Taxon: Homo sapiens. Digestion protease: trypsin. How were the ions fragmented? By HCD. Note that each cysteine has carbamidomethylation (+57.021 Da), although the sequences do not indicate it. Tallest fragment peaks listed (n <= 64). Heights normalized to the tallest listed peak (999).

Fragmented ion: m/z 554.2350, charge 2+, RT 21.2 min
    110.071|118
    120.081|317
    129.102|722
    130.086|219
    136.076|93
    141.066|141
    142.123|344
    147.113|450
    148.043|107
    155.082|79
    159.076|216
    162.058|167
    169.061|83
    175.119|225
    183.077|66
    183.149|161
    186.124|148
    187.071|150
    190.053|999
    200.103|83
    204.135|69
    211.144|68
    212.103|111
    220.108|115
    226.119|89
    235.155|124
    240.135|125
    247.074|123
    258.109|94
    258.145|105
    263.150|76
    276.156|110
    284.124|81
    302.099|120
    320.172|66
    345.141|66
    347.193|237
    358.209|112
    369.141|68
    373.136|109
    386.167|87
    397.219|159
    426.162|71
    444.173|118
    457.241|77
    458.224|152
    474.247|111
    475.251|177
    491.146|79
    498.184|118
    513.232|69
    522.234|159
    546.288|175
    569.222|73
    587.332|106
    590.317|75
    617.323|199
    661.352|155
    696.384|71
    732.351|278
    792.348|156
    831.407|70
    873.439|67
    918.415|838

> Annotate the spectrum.
y1 147.113; y2 276.156; y3 347.193; y4 475.251; y5 546.288; y6 617.323; y7 732.351; y9 918.415; b1 190.053; b2 247.074; b4 491.146; y1-H2O 129.102; y1-NH3 130.086; y2-H2O 258.145; y4-H2O 457.241; y4-NH3 458.224; b2-CH4SO 183.077; b5-CH4SO 498.184; b6-CH4SO 569.222; a1 162.058; parent-CH4SO++ 522.234; int GE-CO 159.076; int GE-H2O 169.061; int GE 187.071; int AQ 200.103; int DAA 258.109; int GED 302.099; int GEDA 373.136; int DAAQ 386.167

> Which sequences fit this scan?
[Acetyl]-M[Oxidation]GEDAAQAEK
Conf.: secure, 99%
Other candidates: none found

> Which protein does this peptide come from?
Caveolae-associated protein 2 (CAVIN2, O95810), residues 1 to 10.